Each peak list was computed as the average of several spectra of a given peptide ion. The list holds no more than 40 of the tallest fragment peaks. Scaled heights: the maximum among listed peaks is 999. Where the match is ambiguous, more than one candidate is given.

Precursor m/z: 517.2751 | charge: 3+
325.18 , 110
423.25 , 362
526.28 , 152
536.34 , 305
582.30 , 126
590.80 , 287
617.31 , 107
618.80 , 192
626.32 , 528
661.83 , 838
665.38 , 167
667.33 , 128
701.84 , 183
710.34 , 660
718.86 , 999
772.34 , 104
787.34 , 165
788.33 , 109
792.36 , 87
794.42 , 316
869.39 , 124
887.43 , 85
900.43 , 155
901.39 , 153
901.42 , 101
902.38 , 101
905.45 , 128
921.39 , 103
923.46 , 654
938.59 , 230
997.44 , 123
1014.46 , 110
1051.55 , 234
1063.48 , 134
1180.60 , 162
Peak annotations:
  423.25 y3
  526.28 y8++
  536.34 y4
  590.80 y9++
  617.31 y10-H2O++
  626.32 y10++
  661.83 y11++
  665.38 y5
  710.34 y12-NH3++
  718.86 y12++
  794.42 y6
  905.45 y7-H2O
  923.46 y7
  997.44 b9-NH3
  1014.46 b9
  1051.55 y8
  1180.60 y9
Best hit: LNAAEKEEEIYLK (prob. 99%)
Mods: none; Monoisotopic mass: 1548.8035 Da; Backbone bonds with an ion: 10 of 12

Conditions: The origin of the sample is Zea mays. Precursors were fragmented using CID.